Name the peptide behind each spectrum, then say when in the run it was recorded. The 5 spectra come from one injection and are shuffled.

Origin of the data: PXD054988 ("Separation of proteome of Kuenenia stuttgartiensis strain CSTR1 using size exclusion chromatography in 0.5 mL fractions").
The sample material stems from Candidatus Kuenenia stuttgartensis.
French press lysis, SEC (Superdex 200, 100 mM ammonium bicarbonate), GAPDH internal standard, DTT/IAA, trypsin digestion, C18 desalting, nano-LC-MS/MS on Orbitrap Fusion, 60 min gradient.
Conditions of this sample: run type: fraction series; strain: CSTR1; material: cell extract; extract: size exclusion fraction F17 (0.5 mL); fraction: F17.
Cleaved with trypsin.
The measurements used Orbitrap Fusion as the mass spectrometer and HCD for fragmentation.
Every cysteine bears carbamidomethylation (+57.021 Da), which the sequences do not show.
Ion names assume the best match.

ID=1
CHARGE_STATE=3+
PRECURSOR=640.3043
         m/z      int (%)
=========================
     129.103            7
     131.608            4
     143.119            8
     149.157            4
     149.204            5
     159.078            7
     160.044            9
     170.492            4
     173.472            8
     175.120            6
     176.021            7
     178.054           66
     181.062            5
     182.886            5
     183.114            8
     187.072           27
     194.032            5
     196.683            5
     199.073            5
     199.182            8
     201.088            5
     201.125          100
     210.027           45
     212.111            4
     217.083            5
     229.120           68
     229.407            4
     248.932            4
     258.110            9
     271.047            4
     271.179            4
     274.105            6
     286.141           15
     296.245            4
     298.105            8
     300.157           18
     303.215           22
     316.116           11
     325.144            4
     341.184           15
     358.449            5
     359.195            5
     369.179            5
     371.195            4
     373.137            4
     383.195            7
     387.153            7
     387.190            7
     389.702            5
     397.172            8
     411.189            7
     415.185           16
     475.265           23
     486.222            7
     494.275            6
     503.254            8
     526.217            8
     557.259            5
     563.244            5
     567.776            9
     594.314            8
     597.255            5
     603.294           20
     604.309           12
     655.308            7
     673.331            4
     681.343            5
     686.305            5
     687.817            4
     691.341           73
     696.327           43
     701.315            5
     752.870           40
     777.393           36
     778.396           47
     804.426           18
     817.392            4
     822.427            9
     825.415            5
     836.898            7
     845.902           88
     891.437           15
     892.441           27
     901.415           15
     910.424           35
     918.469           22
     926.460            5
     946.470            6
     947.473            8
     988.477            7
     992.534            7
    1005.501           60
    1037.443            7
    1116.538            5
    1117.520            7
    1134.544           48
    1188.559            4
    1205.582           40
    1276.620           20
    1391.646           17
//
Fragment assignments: y2 = 303.22, y4 = 475.27, y5 = 604.31, y6 = 691.34, y7 = 804.43, y8 = 918.47, y9 = 1005.50, y9++ = 503.25, y10 = 1134.54, y10++ = 567.78, y11 = 1205.58, y11++ = 603.29, y12 = 1276.62, y13 = 1391.65, y13++ = 696.33, y14++ = 752.87, y15++ = 817.39, y16++ = 845.90, y17++ = 910.42, b2 = 229.12, b3 = 286.14, b4 = 415.19, y1-H2O = 129.10, y6-H2O = 673.33, y9-NH3 = 988.48, y10-H2O = 1116.54, y10-NH3 = 1117.52, y11-NH3 = 1188.56, y13-NH3++ = 687.82, y16-H2O++ = 836.90, y17-H2O++ = 901.42, b4-H2O = 397.17, a2 = 201.13, a4 = 387.19, internal EG-CO = 159.08, internal EG = 187.07, internal ES-H2O = 199.07, internal AE = 201.09, internal ES = 217.08, internal DAA = 258.11, internal SEG = 274.11, internal EGE-H2O = 298.11, internal GEL = 300.16, internal EGE = 316.12, internal LDAA = 371.20, internal DAAE = 387.15
Top candidate: VEGELDAAESNISEGDRK (0.99)
Eluted at 18.5 min

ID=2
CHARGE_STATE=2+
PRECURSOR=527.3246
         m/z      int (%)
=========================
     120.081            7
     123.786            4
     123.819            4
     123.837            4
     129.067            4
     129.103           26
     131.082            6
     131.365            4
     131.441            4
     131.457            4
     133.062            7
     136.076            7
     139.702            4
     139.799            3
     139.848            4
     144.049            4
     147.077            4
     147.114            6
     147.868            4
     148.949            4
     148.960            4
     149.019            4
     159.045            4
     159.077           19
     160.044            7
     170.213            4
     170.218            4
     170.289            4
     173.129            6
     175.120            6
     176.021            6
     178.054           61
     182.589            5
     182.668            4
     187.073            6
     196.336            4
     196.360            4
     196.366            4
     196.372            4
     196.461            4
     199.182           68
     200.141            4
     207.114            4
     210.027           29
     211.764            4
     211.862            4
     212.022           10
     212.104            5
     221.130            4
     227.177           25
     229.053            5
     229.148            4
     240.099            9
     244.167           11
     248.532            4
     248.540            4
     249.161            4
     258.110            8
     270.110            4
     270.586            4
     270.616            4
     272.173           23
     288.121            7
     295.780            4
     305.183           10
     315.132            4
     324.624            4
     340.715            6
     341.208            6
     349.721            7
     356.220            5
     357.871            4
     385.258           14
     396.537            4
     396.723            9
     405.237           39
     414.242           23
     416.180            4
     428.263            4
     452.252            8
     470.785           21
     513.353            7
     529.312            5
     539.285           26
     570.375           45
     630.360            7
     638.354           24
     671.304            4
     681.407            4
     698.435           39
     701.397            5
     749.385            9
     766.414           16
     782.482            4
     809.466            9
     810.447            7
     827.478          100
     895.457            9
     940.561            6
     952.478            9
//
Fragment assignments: y1 = 175.12, y2 = 272.17, y3 = 385.26, y4 = 513.35, y5 = 570.38, y6 = 698.44, y6++ = 349.72, y7 = 827.48, y7++ = 414.24, y8 = 940.56, y8++ = 470.79, b2 = 227.18, b3 = 356.22, b7 = 782.48, y6-NH3 = 681.41, y6-NH3++ = 341.21, y7-H2O = 809.47, y7-NH3 = 810.45, y7-H2O++ = 405.24, a2 = 199.18, internal EQ-H2O = 240.10, internal EQ = 258.11, internal EQG = 315.13
Top candidate: LIEQGKIPR (0.99)
Eluted at 16.2 min

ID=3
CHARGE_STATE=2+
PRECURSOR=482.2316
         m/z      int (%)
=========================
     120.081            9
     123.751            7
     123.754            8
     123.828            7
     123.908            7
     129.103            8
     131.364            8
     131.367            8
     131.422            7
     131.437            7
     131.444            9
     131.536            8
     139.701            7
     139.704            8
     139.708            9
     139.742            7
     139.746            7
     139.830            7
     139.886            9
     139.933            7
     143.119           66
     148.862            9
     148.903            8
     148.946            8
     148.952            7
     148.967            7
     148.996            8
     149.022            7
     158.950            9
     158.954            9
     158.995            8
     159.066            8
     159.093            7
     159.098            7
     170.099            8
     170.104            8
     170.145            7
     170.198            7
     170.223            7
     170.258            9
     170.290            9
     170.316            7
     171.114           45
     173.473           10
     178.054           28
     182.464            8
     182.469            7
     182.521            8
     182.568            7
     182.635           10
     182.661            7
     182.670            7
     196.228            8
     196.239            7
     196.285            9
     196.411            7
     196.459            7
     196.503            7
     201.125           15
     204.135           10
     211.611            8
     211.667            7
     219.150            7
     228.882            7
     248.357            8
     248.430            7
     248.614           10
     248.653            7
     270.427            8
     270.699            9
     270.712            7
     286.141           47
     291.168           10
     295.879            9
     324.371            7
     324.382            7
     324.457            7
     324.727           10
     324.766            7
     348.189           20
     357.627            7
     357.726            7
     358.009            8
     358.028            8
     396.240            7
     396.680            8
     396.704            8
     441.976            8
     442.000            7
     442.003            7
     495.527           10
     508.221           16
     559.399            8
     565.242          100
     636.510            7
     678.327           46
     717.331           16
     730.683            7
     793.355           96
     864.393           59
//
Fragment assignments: y2 = 204.14, y3 = 291.17, y4 = 348.19, y5 = 508.22, y6 = 565.24, y7 = 678.33, y8 = 793.36, y9 = 864.39, b2 = 171.11, b3 = 286.14, y1-H2O = 129.10, a2 = 143.12
Top candidate: VADIGCGSGK (0.99)
Eluted at 12.9 min

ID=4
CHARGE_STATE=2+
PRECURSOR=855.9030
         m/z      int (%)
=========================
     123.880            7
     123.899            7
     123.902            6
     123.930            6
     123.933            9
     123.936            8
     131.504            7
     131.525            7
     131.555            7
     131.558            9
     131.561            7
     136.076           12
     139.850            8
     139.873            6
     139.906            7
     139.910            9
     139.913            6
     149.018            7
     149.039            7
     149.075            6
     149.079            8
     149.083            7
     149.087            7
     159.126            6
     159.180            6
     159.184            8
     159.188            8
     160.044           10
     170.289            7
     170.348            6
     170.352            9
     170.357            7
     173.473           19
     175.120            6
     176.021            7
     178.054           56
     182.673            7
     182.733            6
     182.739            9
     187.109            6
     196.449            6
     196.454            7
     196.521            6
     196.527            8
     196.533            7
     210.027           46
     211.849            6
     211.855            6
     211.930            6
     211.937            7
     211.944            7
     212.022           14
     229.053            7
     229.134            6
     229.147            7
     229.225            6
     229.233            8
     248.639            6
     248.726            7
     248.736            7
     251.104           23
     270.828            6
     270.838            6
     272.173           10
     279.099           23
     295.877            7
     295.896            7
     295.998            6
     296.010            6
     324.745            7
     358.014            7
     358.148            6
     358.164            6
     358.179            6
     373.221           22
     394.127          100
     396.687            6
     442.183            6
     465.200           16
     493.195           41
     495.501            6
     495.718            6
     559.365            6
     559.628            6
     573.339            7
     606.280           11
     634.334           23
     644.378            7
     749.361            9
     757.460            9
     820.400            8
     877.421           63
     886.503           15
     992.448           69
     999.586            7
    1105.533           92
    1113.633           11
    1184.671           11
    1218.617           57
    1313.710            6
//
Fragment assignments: y1 = 175.12, y3 = 373.22, y5 = 634.33, y6 = 749.36, y7 = 820.40, y8 = 877.42, y9 = 992.45, y10 = 1105.53, y11 = 1218.62, b2 = 279.10, b3 = 394.13, b4 = 493.20, b5 = 606.28, a2 = 251.10, a4 = 465.20, Imm-Y = 136.08
Top candidate: DYDVILDGADNFPTR (0.99)
Eluted at 29.2 min

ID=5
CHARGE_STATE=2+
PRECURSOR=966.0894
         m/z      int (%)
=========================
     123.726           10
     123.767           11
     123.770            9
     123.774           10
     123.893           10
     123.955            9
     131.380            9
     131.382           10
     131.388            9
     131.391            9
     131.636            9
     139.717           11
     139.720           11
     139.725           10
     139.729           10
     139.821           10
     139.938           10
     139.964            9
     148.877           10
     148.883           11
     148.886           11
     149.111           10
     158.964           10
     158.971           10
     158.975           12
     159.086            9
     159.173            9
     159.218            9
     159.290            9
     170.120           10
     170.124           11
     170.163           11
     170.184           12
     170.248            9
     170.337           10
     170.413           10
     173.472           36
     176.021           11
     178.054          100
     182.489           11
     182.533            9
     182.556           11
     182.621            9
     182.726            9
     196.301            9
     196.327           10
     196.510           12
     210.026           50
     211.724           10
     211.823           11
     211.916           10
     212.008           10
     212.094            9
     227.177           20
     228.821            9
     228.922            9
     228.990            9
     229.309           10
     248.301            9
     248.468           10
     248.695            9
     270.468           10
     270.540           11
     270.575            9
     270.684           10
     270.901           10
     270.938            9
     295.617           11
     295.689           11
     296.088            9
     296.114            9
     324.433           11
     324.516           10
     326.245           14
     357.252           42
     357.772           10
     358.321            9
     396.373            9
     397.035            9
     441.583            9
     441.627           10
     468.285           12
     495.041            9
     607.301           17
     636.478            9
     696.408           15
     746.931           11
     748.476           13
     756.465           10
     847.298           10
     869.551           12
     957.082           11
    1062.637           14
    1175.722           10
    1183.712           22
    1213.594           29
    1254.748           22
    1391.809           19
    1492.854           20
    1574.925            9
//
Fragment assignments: y3 = 357.25, y7 = 756.47, y8 = 869.55, y11 = 1183.71, y12 = 1254.75, y13 = 1391.81, y13++ = 696.41, y14 = 1492.85, y14++ = 746.93, b2 = 227.18, b3 = 326.25, b7 = 748.48, b10 = 1062.64, b11 = 1175.72, b15 = 1574.93, y4-NH3 = 468.29, precursor-H2O++ = 957.08
Top candidate: LIVLTHATNVLGTIQPIK (0.99)
Eluted at 29.1 min